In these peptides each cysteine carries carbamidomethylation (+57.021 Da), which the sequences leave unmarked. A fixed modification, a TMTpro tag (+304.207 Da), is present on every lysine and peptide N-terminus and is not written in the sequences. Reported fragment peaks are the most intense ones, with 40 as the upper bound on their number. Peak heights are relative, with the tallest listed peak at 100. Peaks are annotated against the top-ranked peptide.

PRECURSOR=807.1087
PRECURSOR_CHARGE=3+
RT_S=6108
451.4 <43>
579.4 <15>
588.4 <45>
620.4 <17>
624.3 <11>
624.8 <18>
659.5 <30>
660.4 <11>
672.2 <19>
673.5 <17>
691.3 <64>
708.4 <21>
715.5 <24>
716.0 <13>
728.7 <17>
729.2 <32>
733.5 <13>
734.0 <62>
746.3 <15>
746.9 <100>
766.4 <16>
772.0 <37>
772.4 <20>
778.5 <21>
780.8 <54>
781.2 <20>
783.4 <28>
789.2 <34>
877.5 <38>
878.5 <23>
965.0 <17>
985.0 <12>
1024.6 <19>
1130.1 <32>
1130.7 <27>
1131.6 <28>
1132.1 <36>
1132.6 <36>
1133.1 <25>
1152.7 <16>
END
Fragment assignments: 451.4: y1, 588.4: y2, 659.5: y3, 772.0: y10^2+, 965.0: y14^2+, 778.5: b5, 877.5: b6, 1024.6: b7, 1152.7: b8, 620.4: b9^2+, 985.0: b15^2+, 660.4: y3 isotope, 878.5: b6 isotope
Top candidate: ADVGMVFQSFNLFAHK [almost certain]
Calculated mass: 2418.3015 Da | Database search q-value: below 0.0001 | Precursor neutral mass: 2418.304 Da | Order not fixed by the main ion series: A1-D2, V3-M5, F10-F13

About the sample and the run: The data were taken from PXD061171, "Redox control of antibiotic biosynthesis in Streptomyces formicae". The biological source of the sample is Streptomyces formicae. Sample conditions: material: whole-cell biomass; medium: SFM agar; time: 5 days growth. Protease: trypsin. Acquisition: CID on Orbitrap Eclipse. Expect fragment mass errors of up to 0.5 m/z.